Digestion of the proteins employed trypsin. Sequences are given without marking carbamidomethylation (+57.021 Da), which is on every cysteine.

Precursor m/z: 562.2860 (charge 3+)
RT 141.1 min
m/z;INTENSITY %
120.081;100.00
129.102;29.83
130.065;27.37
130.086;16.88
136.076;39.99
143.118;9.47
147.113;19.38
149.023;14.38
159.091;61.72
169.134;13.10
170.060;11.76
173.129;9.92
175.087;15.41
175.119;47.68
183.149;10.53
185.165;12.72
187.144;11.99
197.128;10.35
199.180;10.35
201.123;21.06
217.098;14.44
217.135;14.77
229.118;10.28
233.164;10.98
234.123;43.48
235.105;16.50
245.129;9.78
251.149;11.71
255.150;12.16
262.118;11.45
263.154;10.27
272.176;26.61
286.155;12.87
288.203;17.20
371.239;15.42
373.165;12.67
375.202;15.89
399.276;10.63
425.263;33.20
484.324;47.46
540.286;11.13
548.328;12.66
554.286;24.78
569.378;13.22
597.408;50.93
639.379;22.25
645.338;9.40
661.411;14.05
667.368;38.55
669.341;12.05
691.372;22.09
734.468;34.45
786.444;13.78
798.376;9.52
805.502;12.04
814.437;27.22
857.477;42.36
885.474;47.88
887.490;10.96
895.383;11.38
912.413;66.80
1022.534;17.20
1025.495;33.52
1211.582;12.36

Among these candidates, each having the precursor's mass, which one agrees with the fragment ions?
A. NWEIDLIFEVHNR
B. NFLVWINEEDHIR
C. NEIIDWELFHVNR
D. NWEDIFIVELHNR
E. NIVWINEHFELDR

Option B. The matched b and y ions number 1 for A, 12 for B, 1 for C, 1 for D and 1 for E.

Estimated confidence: 0.99
Ion assignments: imm. F = 120.081, imm. W = 159.091, y1+ = 175.119, a2+ = 234.123, b2+ = 262.118, y2+ = 288.203, b3+ = 375.202, y3+ = 425.263, y4+ = 540.286, y5+ = 669.341, y6+ = 798.376, b7+ = 887.490, y7-NH3+ = 895.383, y7+ = 912.413, y8+ = 1025.495, y9+ = 1211.582
Probable co-eluting peptide: NRPWLFAHLLM(ox)IR/3 at m/z 561.65, with b4+ = 554.286, y5+ = 661.411, b5+ = 667.368, b6+ = 814.437, b7+ = 885.474, b8+ = 1022.534